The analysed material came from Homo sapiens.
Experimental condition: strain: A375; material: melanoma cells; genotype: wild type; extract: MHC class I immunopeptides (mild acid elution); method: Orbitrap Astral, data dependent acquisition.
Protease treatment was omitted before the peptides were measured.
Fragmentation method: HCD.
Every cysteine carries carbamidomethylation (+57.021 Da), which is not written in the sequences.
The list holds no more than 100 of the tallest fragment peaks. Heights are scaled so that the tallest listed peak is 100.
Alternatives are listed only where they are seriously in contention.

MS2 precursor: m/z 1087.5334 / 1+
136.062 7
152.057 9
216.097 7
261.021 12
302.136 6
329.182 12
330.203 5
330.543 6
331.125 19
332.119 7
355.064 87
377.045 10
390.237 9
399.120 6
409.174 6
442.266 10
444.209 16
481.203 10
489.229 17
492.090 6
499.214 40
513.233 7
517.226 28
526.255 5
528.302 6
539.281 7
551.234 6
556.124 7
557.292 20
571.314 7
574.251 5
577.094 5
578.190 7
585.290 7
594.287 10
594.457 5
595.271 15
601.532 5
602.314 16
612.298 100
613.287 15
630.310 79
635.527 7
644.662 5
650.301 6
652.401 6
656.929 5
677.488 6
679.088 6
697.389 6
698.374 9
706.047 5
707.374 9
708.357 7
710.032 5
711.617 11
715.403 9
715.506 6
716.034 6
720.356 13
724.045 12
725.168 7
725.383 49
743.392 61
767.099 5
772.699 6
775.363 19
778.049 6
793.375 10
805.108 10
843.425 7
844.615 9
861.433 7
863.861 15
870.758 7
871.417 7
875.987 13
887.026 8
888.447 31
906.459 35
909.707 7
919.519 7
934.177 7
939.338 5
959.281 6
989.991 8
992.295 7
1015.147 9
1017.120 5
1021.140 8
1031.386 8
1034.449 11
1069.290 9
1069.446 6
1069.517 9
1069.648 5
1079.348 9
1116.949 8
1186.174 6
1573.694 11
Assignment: SVDSQILYY (98%)
Chemical formula: C50H74N10O17 | Theoretical neutral mass: 1086.5233 Da | Explained intensity: 45% | From protein: GPI-anchor transamidase component PIGS (PIGS, Q96S52) | Residues: 269-277 | Protein's organism: Homo sapiens | Order not shown by the fragments: S1-D3, S4-Q5
Identified fragments: 571.314 (y4+) | 302.136 (b3+) | 517.226 (b5+) | 630.310 (b6+) | 743.392 (b7+) | 906.459 (b8+) | 499.214 (b5-H2O+) | 612.298 (b6-H2O+) | 613.287 (b6-NH3+) | 725.383 (b7-H2O+) | 888.447 (b8-H2O+) | 489.229 (a5+) | 602.314 (a6+) | 715.403 (a7+) | 1069.517 (p-H2O+) | 329.182 (int(SQI)) | 331.125 (int(DSQ)) | 390.237 (int(ILY)) | 442.266 (int(SQIL)) | 444.209 (int(DSQI))